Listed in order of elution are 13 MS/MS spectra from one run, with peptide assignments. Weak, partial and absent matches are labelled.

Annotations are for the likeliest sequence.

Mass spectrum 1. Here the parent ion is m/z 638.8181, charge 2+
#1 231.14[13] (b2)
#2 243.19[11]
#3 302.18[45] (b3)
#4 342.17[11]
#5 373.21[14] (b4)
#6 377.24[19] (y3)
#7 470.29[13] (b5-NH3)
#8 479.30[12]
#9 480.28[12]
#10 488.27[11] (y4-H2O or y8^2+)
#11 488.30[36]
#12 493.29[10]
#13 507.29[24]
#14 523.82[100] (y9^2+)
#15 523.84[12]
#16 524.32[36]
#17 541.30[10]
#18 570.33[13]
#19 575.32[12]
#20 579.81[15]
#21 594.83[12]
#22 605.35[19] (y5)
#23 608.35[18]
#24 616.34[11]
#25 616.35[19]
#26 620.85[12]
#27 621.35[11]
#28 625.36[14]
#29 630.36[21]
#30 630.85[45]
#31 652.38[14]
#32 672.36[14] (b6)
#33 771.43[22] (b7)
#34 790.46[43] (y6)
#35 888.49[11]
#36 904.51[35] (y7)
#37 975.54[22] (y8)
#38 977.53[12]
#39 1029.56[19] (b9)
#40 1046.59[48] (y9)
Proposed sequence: TEAANK(cam)VEETK
Probability: 90%

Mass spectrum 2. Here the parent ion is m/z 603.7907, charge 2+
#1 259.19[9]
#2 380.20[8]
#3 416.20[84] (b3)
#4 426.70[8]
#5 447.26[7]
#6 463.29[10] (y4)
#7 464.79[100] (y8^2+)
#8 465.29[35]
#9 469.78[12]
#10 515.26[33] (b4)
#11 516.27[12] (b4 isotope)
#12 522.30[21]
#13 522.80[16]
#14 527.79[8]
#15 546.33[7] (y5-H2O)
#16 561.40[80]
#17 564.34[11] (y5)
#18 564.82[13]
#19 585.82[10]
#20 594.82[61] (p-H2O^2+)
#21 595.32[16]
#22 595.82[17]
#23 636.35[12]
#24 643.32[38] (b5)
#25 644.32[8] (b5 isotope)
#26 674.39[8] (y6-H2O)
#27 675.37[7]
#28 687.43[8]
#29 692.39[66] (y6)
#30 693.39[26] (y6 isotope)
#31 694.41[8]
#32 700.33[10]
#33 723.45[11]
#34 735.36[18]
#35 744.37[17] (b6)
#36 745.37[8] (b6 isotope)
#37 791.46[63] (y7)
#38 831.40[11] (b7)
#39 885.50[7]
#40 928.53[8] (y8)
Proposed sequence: YN(deam)HVQTSTQK
Probability: 98%

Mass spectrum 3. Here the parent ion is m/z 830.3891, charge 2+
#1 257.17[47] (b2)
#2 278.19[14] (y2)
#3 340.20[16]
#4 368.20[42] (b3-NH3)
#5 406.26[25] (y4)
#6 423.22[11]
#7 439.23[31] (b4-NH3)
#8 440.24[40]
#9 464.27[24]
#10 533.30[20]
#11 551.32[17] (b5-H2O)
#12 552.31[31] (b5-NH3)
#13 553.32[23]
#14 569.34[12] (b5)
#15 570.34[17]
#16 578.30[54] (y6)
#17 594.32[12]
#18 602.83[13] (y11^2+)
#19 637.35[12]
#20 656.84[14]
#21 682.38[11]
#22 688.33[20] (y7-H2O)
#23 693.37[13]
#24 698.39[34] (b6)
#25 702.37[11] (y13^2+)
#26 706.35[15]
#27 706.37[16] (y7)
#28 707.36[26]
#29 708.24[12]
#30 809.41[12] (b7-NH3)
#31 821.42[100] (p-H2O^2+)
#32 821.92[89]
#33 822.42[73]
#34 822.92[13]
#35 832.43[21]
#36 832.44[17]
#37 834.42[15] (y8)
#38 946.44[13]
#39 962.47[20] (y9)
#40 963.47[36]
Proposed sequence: QQQALEQQQN(deam)GGAMK
Probability: 65%
Next best: another sequence or form (35%)

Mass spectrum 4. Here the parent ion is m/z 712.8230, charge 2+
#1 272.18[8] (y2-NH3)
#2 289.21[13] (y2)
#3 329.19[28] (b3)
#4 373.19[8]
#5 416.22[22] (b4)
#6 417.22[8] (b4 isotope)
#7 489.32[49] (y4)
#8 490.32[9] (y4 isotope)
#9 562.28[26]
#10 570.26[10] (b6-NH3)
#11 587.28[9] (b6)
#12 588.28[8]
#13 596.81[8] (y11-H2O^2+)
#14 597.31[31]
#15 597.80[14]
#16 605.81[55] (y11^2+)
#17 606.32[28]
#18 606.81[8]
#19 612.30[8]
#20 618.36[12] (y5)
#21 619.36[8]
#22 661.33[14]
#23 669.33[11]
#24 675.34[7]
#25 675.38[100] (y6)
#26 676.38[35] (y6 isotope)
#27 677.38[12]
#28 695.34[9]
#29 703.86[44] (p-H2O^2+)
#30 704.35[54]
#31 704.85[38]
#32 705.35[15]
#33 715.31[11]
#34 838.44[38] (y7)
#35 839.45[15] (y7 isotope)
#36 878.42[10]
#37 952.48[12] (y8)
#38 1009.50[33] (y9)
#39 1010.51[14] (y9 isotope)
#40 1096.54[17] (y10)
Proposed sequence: DVNSGNYGESLNR
Probability: 99%

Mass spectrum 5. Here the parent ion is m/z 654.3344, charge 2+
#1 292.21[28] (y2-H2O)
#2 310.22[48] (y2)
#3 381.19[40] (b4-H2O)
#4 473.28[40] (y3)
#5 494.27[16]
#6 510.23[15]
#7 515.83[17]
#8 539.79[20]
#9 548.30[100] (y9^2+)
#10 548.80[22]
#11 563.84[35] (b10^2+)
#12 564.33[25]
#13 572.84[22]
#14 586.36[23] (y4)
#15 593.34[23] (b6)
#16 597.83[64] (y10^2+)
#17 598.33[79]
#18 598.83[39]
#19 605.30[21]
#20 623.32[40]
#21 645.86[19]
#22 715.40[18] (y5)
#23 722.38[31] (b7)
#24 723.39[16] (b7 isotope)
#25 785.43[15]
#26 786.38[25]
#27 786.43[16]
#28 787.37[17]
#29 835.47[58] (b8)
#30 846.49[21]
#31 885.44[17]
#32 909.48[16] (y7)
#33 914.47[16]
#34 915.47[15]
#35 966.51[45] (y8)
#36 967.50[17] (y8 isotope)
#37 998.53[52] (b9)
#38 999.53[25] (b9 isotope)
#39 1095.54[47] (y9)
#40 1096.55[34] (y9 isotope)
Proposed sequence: IVEGGHEIYKY
Probability: 99%

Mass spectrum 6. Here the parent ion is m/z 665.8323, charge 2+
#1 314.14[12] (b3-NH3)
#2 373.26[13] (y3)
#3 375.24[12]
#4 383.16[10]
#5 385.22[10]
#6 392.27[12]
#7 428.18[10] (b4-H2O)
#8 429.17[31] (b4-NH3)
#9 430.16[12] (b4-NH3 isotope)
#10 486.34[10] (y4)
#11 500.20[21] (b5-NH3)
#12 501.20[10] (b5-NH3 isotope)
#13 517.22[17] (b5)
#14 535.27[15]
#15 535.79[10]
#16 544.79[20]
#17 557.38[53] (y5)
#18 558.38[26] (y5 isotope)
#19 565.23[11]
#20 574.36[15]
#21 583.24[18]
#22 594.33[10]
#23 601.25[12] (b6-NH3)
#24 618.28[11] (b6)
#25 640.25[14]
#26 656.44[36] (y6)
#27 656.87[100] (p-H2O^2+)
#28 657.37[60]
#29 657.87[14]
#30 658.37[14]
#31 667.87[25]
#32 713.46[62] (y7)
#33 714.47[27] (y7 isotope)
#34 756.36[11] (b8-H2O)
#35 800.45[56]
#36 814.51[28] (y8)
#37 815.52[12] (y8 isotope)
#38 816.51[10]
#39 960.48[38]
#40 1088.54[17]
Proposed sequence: QSDDATGVAIRPT
Probability: 99%

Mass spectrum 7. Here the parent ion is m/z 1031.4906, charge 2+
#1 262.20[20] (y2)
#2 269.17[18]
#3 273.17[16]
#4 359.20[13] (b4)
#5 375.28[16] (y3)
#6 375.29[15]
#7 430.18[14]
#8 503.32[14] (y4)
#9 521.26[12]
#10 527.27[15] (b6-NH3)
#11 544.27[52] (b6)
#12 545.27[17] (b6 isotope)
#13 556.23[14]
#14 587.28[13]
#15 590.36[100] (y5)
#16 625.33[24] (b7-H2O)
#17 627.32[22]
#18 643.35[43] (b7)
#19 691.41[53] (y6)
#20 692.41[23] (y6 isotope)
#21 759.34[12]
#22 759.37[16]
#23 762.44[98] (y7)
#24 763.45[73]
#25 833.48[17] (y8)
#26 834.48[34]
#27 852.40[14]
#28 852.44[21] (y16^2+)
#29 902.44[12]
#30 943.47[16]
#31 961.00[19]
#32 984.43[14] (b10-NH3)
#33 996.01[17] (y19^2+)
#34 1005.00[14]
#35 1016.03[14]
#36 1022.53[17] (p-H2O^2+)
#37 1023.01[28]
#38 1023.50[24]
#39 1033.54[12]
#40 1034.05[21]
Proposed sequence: AASEGQVDNEDLAATSQLSR
Probability: 99%

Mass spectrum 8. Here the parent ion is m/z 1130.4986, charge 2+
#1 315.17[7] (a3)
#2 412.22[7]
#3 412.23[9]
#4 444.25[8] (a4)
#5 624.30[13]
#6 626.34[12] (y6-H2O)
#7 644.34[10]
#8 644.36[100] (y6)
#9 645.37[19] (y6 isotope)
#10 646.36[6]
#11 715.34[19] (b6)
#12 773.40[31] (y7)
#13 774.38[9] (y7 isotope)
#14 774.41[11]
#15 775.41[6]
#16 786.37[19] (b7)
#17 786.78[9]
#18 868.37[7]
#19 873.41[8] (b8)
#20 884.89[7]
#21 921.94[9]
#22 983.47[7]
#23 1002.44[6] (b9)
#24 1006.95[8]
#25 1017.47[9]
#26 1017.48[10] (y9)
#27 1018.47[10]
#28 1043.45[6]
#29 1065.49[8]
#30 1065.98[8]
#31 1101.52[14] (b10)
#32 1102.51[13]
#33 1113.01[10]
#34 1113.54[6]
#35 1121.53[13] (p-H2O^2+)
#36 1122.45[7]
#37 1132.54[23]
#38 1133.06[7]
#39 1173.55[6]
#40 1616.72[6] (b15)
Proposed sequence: DRAEQDASEVAADEEPQGETL
Probability: 90%

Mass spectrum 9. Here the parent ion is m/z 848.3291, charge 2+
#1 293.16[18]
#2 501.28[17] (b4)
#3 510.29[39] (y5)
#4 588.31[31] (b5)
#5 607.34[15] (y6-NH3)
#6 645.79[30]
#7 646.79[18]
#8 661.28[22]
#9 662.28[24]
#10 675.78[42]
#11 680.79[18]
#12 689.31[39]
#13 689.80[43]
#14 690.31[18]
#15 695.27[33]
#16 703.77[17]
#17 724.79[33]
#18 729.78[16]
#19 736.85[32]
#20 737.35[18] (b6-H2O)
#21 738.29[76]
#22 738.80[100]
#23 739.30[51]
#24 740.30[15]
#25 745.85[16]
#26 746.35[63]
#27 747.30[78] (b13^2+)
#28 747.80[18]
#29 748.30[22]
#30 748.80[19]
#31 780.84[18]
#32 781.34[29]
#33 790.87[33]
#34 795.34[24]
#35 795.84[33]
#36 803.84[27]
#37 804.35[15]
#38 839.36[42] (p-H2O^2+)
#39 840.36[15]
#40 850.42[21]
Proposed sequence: YSHLSS(ph)SDDNYGSLA
Probability: 50%
Next best: YSHLSSS(ph)DDNYGSLA (30%); YSHLS(ph)SSDDNYGSLA (15%)
The fragments leave the site open.

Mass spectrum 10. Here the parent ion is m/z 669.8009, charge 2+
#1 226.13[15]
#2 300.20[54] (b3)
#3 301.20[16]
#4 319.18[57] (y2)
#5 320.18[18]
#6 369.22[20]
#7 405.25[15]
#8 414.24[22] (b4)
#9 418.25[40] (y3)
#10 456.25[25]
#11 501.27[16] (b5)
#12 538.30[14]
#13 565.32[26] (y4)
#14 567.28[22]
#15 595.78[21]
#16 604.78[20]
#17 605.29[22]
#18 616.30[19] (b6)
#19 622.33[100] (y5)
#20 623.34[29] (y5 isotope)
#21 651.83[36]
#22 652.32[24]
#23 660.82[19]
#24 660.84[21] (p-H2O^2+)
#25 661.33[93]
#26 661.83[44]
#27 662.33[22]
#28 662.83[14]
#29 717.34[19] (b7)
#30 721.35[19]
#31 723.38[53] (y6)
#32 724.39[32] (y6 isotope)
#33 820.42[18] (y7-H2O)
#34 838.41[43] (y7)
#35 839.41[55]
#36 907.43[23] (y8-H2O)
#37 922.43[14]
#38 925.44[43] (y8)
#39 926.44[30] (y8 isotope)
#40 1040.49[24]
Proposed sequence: LGENSDTGFVYH
Probability: 99%

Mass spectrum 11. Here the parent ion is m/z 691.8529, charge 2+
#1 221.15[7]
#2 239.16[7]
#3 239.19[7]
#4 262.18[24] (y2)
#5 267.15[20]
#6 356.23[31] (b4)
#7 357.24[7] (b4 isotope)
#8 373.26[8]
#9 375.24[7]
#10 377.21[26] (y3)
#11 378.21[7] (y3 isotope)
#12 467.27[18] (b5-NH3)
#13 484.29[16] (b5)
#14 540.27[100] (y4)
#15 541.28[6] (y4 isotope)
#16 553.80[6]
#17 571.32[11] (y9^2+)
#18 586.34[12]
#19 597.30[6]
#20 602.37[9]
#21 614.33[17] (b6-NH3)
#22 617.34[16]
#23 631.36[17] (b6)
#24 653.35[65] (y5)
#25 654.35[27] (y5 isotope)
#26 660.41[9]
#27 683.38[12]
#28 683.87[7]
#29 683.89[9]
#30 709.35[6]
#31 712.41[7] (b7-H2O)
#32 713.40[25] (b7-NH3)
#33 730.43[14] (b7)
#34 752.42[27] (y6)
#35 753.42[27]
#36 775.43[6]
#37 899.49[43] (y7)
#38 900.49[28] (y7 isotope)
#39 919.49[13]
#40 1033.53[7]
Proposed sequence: LGANQFVIYDDK
Probability: 99%

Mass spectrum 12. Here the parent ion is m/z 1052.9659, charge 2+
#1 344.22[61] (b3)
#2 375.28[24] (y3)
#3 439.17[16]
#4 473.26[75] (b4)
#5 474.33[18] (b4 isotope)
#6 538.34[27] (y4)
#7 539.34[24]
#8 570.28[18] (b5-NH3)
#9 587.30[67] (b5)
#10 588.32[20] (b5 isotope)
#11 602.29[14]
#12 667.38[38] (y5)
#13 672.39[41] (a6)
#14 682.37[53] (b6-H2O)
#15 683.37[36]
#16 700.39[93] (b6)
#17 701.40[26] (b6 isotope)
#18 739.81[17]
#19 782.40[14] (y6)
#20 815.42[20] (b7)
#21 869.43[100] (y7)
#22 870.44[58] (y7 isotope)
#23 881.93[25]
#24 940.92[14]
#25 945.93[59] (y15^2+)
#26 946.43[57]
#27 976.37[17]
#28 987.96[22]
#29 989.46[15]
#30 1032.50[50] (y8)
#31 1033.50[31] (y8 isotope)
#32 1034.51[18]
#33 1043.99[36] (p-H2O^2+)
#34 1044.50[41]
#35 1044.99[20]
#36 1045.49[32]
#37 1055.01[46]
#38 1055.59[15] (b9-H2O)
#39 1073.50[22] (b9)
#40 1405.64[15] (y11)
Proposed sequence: TIEENIDEEYSDEYSRL
Probability: 99%

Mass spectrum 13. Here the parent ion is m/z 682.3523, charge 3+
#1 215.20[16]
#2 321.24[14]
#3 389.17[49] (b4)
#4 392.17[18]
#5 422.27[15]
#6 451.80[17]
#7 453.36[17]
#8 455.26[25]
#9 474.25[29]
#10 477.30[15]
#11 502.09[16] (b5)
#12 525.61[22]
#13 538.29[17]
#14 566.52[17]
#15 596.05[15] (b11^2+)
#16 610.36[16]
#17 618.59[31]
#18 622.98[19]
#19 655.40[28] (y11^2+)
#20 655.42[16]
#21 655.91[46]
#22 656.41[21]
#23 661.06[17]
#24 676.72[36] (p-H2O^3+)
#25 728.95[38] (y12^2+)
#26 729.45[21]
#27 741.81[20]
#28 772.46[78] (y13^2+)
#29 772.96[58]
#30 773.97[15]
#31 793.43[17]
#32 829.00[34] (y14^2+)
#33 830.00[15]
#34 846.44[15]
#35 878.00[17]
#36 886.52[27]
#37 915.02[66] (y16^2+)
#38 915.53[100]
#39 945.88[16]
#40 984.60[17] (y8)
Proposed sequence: DTGDLSFPIDEEQPILKK
Probability: 90%

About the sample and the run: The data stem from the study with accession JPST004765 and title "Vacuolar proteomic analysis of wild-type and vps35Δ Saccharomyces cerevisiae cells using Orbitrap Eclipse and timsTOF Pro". Source organism: Saccharomyces cerevisiae. Sample conditions: strain: BY4741; material: isolated vacuoles; genotype: vps35 deletion; time: stationary phase. Protease: trypsin. The fragment scans are low resolution (about ±0.5 m/z).